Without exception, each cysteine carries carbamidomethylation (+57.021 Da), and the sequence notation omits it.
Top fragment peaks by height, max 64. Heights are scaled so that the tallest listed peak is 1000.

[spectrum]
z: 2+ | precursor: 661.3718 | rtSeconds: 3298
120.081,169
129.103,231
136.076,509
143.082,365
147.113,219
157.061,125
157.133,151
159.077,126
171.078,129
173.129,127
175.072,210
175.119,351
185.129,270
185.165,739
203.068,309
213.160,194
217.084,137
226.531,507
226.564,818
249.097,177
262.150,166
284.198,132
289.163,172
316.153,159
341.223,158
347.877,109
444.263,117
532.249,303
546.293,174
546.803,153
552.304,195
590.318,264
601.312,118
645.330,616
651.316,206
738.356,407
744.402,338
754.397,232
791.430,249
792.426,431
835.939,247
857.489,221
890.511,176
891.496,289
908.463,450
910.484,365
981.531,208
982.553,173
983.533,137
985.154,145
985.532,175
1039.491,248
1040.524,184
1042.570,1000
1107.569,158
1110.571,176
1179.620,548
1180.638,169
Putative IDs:
1. LVQAGSTLEYLK: 90%
Modified residues: none; Molecular formula: C60H100N14O19; Monoisotopic mass: 1320.7289 Da; Share of listed intensity explained: 19%; Backbone bonds with an ion: 5 of 11; Protein: W2 domain-containing protein (FOMPIDRAFT_1021680, S8EL27); Measured neutral mass: 1320.729 Da; Stretches of unproven order: L1-V2, G5-L8, E9-L11
Peaks accounted for: [(147.113, "y1"), (552.304, "y4"), (910.484, "y8"), (981.531, "y9"), (213.160, "b2"), (341.223, "b3"), (129.103, "y1-H2O"), (546.293, "y10-H2O^2+"), (185.165, "a2"), (136.076, "immonium Y")]

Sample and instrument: The sample comes from Fomitopsis pinicola. Peptides were generated by digestion with trypsin. MS used: Orbitrap Exploris 480.